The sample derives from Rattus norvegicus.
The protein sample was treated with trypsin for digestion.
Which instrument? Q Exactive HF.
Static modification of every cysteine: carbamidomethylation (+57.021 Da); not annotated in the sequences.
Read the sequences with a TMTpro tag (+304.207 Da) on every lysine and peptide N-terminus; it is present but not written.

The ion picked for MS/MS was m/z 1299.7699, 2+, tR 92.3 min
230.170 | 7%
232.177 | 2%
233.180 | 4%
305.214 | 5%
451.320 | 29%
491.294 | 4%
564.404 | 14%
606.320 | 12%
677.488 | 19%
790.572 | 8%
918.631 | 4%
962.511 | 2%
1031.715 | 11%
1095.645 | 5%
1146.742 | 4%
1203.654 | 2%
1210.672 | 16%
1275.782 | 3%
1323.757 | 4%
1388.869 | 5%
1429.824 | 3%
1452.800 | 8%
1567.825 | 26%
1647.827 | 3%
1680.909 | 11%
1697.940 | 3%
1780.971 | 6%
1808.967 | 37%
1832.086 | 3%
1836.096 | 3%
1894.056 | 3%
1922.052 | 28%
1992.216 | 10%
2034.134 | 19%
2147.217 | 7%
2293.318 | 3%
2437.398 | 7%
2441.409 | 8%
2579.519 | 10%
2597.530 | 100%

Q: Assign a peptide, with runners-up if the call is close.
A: WDGKDLEDLQILIK (secure)

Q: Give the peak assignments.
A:
305.214,whole tag
451.320,y1
491.294,b1
564.404,y2
606.320,b2
677.488,y3
790.572,y4
918.631,y5
1031.715,y6
1095.645,b4
1146.742,y7
1210.672,b5
1275.782,y8
1323.757,b6
1388.869,y9
1452.800,b7
1567.825,b8
1680.909,b9
1780.971,a10
1808.967,b10
1894.056,a11
1922.052,b11